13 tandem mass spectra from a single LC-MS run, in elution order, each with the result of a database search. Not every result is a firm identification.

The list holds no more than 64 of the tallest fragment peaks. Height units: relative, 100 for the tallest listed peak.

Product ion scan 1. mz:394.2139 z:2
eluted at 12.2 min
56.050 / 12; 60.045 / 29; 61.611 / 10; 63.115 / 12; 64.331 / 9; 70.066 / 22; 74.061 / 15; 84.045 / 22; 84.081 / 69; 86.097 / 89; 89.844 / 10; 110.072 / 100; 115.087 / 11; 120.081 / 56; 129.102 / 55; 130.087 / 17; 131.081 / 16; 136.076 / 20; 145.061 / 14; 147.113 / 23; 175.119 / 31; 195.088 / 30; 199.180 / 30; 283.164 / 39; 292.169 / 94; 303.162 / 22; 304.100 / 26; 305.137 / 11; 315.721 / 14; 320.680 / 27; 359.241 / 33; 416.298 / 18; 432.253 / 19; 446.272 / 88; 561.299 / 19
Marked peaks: 175.12 y1, 359.24 y3, 446.27 y4, 292.17 y5^2, 320.68 y6^2, 283.16 y5-18^2, 195.09 internal-GH, 60.05 immonium S, 86.10 immonium L/I, 110.07 immonium H, 120.08 immonium F
Candidate sequences:
1) FGHSAIR 90%
Formula: C35H54N12O9 | Precursor mass error: -0.5 ppm | Backbone bonds with an ion: 5 of 6 | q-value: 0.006 | Precursor neutral mass: 786.413 Da

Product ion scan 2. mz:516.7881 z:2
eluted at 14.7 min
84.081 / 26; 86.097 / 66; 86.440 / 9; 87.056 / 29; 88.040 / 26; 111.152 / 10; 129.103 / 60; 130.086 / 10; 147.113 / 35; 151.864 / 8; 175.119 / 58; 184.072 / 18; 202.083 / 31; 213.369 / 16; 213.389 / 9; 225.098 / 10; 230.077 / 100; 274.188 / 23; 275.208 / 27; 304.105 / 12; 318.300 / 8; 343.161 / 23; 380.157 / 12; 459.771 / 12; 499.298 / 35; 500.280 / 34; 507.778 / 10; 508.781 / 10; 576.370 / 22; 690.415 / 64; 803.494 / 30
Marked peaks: 147.11 y1, 275.21 y2, 576.37 y5, 690.42 y6, 803.49 y7, 459.77 y8^2, 230.08 b2, 343.16 b3, 129.10 y1-18, 130.09 y1-17, 87.06 a1, 202.08 a2, 507.78 parent-18^2, 84.08 immonium K-17, 86.10 immonium L/I, 88.04 immonium D
Candidate sequences:
1) NDINTSIKK 99%
Formula: C43H77N13O16 | Precursor mass error: +0.5 ppm | Backbone bonds with an ion: 6 of 8 | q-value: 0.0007 | Precursor neutral mass: 1031.562 Da

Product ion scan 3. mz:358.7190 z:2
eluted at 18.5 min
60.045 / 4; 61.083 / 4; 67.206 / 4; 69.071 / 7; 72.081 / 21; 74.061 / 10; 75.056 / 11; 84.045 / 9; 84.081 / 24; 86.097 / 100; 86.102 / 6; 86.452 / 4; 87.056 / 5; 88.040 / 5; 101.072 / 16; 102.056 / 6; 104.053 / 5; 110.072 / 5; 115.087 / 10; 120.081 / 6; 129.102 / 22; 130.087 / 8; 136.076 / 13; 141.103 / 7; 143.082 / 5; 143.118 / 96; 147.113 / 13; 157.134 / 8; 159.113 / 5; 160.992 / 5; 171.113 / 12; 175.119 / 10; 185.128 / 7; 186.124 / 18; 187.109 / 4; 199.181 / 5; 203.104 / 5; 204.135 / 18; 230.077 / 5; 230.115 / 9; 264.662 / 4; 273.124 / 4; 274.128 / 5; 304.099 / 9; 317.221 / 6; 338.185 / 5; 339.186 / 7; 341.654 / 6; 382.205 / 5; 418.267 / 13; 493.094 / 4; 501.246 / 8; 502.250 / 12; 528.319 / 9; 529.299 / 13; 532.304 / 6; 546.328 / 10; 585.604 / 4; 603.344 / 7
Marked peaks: 147.11 y1, 204.14 y2, 317.22 y3, 418.27 y4, 546.33 y5, 171.11 b2, 129.10 y1-18, 130.09 y1-17, 186.12 y2-18, 187.11 y2-17, 528.32 y5-18, 529.30 y5-17, 264.66 y5-18^2, 143.12 a2, 230.12 internal-QT, 74.06 immonium T, 84.05 immonium Q-17, 84.08 immonium K-17, 86.10 immonium L/I, 101.07 immonium Q
Candidate sequences:
1) GIQTIGK 90%
Formula: C31H57N9O10 | Precursor mass error: +0.8 ppm | Backbone bonds with an ion: 5 of 6 | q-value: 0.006 | Precursor neutral mass: 715.423 Da

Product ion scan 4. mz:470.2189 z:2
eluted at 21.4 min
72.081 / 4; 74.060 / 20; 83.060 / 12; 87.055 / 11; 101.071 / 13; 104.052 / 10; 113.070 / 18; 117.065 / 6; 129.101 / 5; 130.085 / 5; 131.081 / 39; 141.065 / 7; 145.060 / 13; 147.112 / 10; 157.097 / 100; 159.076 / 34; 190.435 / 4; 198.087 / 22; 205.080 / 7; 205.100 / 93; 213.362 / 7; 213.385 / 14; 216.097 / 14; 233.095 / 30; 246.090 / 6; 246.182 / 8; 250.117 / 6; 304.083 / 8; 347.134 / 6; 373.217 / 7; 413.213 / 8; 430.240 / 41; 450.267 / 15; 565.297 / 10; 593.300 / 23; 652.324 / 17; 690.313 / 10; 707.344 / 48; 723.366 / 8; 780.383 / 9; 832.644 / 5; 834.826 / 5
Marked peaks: 373.22 y3, 430.24 y4, 593.30 y5, 707.34 y6, 233.10 b2, 347.13 b3, 413.21 y4-17, 690.31 y6-17, 74.06 a1, 205.10 a2, 87.06 immonium N, 104.05 immonium M
Candidate sequences:
1) TMNYGPTR 75%
2) something else 25%
Precursor neutral mass: 938.423 Da

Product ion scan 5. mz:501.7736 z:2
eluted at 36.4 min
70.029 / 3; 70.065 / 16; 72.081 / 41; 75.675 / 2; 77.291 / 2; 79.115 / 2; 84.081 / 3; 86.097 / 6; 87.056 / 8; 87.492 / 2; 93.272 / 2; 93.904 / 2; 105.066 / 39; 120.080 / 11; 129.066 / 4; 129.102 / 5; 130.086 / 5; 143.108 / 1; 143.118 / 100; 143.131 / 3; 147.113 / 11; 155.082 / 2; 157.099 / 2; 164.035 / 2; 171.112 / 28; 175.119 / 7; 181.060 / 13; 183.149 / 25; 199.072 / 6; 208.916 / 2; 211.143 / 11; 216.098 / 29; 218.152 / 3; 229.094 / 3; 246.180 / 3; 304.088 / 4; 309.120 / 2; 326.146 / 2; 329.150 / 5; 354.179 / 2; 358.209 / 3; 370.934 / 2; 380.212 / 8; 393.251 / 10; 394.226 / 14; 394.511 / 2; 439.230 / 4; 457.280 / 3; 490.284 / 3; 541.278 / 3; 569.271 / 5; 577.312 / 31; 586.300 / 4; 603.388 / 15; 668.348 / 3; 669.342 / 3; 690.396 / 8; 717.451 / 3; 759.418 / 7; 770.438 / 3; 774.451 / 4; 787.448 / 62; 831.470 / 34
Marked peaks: 175.12 y1, 490.28 y4, 577.31 y5, 690.40 y6, 787.45 y7, 394.23 y7^2, 216.10 b2, 199.07 b2-17, 70.07 immonium P, 86.10 immonium L/I
Candidate sequences:
1) SQPISMALR 80%
2) something else 20%
Precursor neutral mass: 1001.533 Da

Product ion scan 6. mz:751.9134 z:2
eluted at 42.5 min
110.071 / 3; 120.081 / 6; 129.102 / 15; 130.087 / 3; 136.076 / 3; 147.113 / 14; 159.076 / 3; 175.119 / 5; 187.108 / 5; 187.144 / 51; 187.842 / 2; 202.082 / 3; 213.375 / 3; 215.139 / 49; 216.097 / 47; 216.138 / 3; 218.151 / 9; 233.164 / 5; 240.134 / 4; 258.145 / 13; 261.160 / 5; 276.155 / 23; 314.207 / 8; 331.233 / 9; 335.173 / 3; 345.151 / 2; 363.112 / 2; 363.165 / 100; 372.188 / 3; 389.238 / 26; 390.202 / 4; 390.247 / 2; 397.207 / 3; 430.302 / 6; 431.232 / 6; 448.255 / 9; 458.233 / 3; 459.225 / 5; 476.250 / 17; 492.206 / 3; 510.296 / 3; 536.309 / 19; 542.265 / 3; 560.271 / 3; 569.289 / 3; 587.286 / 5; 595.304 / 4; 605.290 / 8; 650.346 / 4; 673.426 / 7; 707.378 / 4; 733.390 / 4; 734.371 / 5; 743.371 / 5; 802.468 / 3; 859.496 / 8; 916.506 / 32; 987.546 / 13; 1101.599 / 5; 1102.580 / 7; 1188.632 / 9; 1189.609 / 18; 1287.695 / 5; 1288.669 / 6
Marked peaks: none
Candidate sequences: not identified
Precursor neutral mass: 1501.812 Da
Part of the spectrum fits: TIVSNAGGEGSVVIAK/2 at m/z 751.41, with 147.11 y1, 215.14 b2, 218.15 y2, 314.21 b3, 331.23 y3, 430.30 y4, 673.43 y7, 802.47 y8, 916.51 y10, 987.55 y11, 1287.70 y14

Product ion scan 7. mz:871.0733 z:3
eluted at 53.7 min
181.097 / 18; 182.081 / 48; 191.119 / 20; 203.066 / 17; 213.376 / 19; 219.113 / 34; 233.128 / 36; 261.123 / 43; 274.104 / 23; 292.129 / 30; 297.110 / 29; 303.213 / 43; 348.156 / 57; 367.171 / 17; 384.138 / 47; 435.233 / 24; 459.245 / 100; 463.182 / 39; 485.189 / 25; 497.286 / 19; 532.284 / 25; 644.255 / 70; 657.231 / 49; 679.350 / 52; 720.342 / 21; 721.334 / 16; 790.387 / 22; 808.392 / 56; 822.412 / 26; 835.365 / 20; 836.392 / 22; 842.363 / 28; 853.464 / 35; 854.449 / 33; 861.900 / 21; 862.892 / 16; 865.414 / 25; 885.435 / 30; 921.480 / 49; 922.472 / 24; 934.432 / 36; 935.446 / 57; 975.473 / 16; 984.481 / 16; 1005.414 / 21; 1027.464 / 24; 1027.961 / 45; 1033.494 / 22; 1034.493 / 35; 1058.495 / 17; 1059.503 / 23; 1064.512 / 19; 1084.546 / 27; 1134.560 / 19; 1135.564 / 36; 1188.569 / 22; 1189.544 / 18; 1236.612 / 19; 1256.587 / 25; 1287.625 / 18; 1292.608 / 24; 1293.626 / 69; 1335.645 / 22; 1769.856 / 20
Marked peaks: 182.08 y1, 297.11 y2, 384.14 y3, 644.26 y5, 842.36 y7, 1005.41 y8, 292.13 b2, 1769.86 b14, 885.44 b14^2, 984.48 b16^2, 975.47 b16-18^2, 865.41 parent-17^3
Candidate sequences:
1) YQNNM[Oxidation]NKLDKDLLYPTPYSDY 90%
Formula: C117H171N27O39S | Precursor mass error: +1.2 ppm | Backbone bonds with an ion: 7 of 20 | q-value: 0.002 | Precursor neutral mass: 2610.198 Da

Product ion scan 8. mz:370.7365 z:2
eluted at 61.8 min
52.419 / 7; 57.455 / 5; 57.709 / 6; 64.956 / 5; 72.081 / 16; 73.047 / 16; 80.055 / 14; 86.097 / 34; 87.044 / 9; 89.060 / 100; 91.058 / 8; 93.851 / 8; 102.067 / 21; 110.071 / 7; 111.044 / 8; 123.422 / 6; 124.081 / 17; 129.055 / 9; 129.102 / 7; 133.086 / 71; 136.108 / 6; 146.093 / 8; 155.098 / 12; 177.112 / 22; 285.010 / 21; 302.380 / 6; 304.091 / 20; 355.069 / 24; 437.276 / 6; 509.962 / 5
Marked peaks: 129.10 y1-18, 86.10 immonium L/I
Candidate sequences:
1) KPAPLSK 35%
2) something else 65%
Precursor neutral mass: 739.458 Da

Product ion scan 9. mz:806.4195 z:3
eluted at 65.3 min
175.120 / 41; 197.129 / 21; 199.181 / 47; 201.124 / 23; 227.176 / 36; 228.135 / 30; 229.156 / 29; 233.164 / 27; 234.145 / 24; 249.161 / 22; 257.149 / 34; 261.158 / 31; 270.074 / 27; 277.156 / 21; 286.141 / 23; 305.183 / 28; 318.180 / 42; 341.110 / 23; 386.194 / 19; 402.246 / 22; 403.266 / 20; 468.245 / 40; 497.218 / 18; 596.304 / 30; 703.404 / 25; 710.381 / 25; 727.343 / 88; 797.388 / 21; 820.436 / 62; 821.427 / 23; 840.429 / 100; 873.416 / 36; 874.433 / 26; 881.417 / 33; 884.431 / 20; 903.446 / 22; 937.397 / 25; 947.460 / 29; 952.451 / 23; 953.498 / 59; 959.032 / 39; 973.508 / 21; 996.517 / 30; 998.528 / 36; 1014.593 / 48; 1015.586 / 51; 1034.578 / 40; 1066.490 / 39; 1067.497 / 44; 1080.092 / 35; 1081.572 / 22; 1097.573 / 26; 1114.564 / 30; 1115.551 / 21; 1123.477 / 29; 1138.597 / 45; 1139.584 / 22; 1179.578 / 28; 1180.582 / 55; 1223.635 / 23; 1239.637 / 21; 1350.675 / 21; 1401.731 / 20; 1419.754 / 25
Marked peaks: 234.15 y2, 305.18 y3, 468.25 y4, 596.30 y5, 727.34 y6, 840.43 y7, 1081.57 y9, 1138.60 y10, 1239.64 y11, 201.12 a2
Candidate sequences:
1) IDKIAFTGETTTGQLIMQYASK with an M+1 precursor 90%
Formula: C107H174N26O35S | Backbone bonds with an ion: 9 of 21 | Precursor neutral mass: 2416.237 Da (M+1 peak)

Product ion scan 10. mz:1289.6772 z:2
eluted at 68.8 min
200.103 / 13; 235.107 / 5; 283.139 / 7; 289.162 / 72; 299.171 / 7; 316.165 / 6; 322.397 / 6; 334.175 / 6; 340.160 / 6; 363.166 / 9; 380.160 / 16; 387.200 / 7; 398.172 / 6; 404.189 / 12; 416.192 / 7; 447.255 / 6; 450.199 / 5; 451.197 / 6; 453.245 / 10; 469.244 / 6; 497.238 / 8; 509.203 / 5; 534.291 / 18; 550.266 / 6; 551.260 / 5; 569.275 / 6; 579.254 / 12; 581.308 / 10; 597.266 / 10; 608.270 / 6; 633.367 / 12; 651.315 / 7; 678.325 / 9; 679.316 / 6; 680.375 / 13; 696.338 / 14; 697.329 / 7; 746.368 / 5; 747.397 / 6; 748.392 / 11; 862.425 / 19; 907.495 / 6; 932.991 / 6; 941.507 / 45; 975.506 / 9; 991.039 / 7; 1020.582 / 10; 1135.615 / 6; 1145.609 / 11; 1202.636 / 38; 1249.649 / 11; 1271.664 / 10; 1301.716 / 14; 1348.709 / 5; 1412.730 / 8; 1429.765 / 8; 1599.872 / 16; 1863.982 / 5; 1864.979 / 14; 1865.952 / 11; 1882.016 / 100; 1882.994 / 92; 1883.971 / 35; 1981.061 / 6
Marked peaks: none
Candidate sequences: unknown
Precursor neutral mass: 2577.340 Da

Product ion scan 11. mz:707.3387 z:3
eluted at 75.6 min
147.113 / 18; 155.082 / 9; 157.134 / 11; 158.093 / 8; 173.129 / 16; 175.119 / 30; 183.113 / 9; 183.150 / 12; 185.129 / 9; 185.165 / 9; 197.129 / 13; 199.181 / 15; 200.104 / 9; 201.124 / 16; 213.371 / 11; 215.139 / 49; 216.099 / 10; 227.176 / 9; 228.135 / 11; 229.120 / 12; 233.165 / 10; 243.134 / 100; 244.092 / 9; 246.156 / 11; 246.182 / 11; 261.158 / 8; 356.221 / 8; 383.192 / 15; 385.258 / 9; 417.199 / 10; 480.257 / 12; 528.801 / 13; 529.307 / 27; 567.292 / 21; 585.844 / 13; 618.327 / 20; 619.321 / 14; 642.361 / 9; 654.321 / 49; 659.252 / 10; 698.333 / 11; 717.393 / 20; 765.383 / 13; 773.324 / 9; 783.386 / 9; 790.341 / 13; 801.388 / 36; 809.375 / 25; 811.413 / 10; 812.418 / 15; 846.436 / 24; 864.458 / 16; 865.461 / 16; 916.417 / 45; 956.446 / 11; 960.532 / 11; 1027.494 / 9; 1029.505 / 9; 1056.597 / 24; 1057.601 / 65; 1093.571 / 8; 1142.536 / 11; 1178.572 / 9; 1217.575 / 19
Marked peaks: 175.12 y1, 480.26 y4, 567.29 y5, 654.32 y6, 801.39 y7, 916.42 y8, 1029.51 y9, 1217.58 y11, 790.34 b7, 158.09 y1-17, 783.39 y7-18, 659.25 b6-18, 417.20 internal-TSLD
Candidate sequences:
1) EGNTQM[Oxidation]LITSLDFSSFTGR 99%
Formula: C90H142N24O33S | Precursor mass error: +2.4 ppm | Backbone bonds with an ion: 9 of 18 | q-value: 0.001 | Precursor neutral mass: 2118.994 Da

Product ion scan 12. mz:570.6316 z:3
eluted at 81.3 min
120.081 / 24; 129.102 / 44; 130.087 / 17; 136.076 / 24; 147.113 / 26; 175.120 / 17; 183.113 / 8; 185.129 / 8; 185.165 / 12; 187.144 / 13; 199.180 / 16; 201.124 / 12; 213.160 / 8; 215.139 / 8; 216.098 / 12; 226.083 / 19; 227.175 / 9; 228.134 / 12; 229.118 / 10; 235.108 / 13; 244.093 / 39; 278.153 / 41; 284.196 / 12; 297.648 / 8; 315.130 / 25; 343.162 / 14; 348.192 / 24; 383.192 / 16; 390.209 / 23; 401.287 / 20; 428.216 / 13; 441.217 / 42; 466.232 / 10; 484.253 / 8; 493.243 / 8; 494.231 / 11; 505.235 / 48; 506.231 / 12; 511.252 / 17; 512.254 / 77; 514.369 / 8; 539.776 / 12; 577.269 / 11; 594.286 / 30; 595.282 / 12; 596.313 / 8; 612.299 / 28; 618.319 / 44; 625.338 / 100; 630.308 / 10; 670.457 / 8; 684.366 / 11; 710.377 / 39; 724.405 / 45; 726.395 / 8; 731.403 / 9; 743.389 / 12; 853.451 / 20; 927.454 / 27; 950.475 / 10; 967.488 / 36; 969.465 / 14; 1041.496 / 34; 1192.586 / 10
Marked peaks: 147.11 y1, 278.15 y2, 441.22 y3, 512.25 y4, 625.34 y5, 724.41 y6, 853.45 y7, 967.49 y8, 484.25 y8^2, 244.09 b2, 315.13 b3, 428.22 b4, 630.31 b6, 743.39 b7, 129.10 y1-18, 130.09 y1-17, 950.48 y8-17, 226.08 b2-18, 511.25 b5-18, 612.30 b6-18, 216.10 a2, 185.13 internal-AI, 185.17 internal-VI-28, 187.14 internal-IT-28, 201.12 internal-EV-28, 213.16 internal-VI, 215.14 internal-IT, 228.13 internal-LN, 229.12 internal-EV, 235.11 internal-AY, 284.20 internal-VIA, 343.16 internal-NEV, 348.19 internal-IAY, 136.08 immonium Y
Candidate sequences:
1) QDAITTLNEVIAYMK 99%
Formula: C75H124N18O25S | Precursor mass error: +1.4 ppm | Backbone bonds with an ion: 12 of 14 | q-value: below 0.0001 | Precursor neutral mass: 1708.873 Da
Likely co-fragmented peptide: ILDRGEAGDNVGILLR/3 at m/z 570.99, with 175.12 y1, 227.18 b2, 401.29 y3, 514.37 y4, 670.46 y6, 684.37 b6, 927.45 b9, 1041.50 b10

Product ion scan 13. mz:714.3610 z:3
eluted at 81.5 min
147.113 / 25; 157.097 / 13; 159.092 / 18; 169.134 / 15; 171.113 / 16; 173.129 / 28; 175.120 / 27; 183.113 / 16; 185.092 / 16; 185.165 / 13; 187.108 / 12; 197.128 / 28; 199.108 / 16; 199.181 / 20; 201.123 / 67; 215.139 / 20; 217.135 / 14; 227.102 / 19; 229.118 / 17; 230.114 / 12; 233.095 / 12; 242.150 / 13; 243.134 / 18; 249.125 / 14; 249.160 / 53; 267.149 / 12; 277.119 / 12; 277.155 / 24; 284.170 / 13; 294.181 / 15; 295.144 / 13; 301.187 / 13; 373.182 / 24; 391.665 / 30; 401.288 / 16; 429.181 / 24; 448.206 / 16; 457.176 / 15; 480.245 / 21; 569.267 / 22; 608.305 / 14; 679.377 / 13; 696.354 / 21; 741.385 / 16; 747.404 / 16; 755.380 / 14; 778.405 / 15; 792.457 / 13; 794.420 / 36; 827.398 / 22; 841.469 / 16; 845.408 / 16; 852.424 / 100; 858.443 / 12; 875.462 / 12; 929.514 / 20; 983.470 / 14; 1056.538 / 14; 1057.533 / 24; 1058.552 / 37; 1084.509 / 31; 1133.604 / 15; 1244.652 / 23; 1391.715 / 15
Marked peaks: 147.11 y1, 480.25 y4, 608.31 y5, 755.38 y6, 852.42 y7, 983.47 y8, 1084.51 y9, 845.41 b8, 187.11 y2-17, 457.18 b4-18, 827.40 b8-18, 233.10 a2
Candidate sequences:
1) EMDVLTVGIVTMPFQFEGK 90%
Formula: C97H153N21O29S2 | Precursor mass error: +1.3 ppm | Backbone bonds with an ion: 8 of 18 | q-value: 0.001 | Precursor neutral mass: 2140.061 Da

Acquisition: The analysed material came from Maribacter sp. MAR_2009_72. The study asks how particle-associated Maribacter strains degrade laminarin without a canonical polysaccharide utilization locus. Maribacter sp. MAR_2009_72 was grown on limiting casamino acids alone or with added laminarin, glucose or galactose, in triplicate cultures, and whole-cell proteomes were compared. The sample: strain: MAR_2009_72 (DSM 29384); material: cells; medium: HaHa_100V with 0.3 g/L casamino acids; treatment: galactose; dose: 2 g/L; time: harvest at OD600 0.25. The protease used was trypsin. How were the spectra acquired? On Q Exactive HF, using HCD.